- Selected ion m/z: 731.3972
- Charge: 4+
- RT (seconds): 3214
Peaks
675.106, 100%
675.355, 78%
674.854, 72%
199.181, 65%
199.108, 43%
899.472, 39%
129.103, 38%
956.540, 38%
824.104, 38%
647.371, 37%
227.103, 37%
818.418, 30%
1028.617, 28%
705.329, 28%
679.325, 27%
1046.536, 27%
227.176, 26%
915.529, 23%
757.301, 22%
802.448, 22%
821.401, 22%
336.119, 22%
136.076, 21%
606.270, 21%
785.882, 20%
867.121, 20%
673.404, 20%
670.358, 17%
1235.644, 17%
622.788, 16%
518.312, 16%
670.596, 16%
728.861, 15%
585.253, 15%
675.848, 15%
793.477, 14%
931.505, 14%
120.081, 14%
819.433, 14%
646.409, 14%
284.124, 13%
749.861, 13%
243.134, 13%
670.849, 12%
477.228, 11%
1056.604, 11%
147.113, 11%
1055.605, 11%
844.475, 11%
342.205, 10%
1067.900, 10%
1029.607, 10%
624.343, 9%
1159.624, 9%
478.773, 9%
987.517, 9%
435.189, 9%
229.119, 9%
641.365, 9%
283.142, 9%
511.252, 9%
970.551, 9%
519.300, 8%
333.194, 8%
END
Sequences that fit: {"LLPEGSVDGDTRMVLVNAVYFKGKWK": "90%"}
PTMs: none
Theoretical neutral mass: 2921.5473 Da
Error: +4.2 ppm
From protein: Plasminogen activator inhibitor 2 (SERPINB2, P05120)
Protein's organism: Homo sapiens
Neutral mass: 2921.560 Da
Residues the ladder does not order: G5-D10, T11-A18, G23-K24
Interpreted peaks: 120.081 immonium F, 129.103 y1-H2O, 136.076 immonium Y, 147.113 y1, 199.181 a2, 227.176 b2, 284.124 int. PEG, 333.194 y2, 478.773 y7²⁺, 518.312 y4, 585.253 int. PEGSVD, 646.409 y5, 647.371 y16³⁺, 674.854 y24⁴⁺, 675.106 y24⁴⁺+i, 675.355 y24⁴⁺+2i, 793.477 y6, 824.104 y22³⁺, 867.121 y23³⁺, 899.472 y24³⁺, 956.540 y7, 970.551 y16²⁺, 1055.605 y8, 1056.604 y8+i, 1235.644 y22²⁺

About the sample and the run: The sample was prepared from Homo sapiens. Fragmentation mode: HCD.